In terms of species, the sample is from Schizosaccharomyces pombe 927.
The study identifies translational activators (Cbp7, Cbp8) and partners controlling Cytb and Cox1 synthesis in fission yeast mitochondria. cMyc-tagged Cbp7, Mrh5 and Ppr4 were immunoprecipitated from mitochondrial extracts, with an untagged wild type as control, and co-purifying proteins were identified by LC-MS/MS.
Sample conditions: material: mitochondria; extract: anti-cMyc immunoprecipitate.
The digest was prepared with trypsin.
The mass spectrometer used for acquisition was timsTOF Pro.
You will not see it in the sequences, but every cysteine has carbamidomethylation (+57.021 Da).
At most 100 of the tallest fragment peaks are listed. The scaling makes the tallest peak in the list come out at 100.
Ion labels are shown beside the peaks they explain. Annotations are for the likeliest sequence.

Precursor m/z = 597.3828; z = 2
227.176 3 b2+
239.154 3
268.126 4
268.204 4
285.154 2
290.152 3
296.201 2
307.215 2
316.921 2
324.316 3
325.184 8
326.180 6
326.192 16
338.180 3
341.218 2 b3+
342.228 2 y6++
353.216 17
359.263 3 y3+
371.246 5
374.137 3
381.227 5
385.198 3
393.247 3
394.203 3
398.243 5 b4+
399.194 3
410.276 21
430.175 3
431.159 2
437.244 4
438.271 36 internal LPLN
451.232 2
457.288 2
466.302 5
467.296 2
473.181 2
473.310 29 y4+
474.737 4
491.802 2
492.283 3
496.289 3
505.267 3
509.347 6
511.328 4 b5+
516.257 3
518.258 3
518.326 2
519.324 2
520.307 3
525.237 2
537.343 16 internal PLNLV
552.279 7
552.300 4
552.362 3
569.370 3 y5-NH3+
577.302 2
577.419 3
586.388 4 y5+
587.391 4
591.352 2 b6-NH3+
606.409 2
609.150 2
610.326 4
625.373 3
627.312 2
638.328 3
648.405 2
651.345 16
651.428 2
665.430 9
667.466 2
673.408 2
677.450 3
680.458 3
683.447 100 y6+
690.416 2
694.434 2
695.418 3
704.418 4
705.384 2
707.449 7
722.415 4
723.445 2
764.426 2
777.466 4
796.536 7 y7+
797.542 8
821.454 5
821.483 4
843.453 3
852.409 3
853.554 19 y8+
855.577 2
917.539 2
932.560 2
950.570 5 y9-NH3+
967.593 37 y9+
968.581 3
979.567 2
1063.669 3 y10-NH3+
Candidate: LLNGLPLNLVK [near certain]
Precursor error: -2.8 ppm; Share of listed intensity explained: 47%; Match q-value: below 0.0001; Neutral mass: 1192.751 Da